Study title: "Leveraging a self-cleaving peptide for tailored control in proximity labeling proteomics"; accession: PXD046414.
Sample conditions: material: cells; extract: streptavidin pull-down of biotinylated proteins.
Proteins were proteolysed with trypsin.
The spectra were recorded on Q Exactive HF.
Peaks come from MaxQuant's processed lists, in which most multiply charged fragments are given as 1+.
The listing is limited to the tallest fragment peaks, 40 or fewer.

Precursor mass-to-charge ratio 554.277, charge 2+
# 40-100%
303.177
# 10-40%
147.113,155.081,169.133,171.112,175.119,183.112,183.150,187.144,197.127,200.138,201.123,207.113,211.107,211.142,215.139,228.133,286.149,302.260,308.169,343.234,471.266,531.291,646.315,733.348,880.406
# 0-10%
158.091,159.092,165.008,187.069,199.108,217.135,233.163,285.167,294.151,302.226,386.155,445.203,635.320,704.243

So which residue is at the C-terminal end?
Arginine, R.

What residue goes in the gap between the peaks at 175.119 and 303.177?
The gap amounts to 128.058; the matching residue is glutamine (Q) at residue mass 128.059.

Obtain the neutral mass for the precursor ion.
1106.539 Da [(m/z − 1.00728) × 2].

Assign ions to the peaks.
175.119: y1+
303.177: y2+
531.291: y4+
646.315: y5+
733.348: y6+
880.406: y7+
228.133: b2+
158.091: y1-NH3+
285.167: y2-H2O+
286.149: y2-NH3+
211.107: b2-NH3+
445.203: b4-NH3+
200.138: a2+

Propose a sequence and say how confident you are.
INFSDLDQR (very strong)

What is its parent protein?
Pericentriolar material 1 protein (PCM1, Q15154), residues 107 to 115.